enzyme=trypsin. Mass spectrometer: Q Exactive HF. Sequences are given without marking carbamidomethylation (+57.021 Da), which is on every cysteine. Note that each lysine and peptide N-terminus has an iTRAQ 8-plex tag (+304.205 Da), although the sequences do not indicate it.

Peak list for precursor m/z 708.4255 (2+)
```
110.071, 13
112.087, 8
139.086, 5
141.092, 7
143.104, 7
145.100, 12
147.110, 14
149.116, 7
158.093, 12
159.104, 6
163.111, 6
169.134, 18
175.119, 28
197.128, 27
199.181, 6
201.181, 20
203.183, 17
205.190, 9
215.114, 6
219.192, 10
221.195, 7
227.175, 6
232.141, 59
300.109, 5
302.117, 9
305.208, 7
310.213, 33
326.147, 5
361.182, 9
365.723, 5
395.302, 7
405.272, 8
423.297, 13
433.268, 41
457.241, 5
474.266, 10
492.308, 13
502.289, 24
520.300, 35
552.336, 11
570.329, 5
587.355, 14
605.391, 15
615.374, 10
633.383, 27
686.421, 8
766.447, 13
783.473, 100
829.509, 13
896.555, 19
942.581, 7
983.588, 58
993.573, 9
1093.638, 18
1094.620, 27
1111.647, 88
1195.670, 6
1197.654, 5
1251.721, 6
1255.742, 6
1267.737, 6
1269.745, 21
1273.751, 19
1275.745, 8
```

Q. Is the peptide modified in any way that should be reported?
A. No, none to report.

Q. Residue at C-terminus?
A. Residue: arginine (R).

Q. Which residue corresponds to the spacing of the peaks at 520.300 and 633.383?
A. A difference of 113.083 is observed; it matches leucine or isoleucine (L/I), residue mass 113.084.

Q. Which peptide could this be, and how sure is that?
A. QSIPVLLEGR [99%]

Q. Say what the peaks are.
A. y1 175.119; y2 232.141; y3 361.182; y4 474.266; y5 587.355; y6 686.421; y7 783.473; y8 896.555; y9 983.588; b1 433.268; b2 520.300; b3 633.383; b5 829.509; y1-NH3 158.093; y2-NH3 215.114; y4-NH3 457.241; y5-NH3 570.329; y7-NH3 766.447; b2-H2O 502.289; b3-H2O 615.374; a1 405.272; a2 492.308; a3 605.391; internal-PV-CO 169.134; internal-PV 197.128; internal-LL-CO 199.181; internal-LL 227.175; internal-IPV 310.213; internal-IPVL 423.297; internal-PVLLE 552.336; imm(R-NH3) 112.087

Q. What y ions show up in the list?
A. y1, y2, y3, y4, y5, y6, y7, y8 and y9.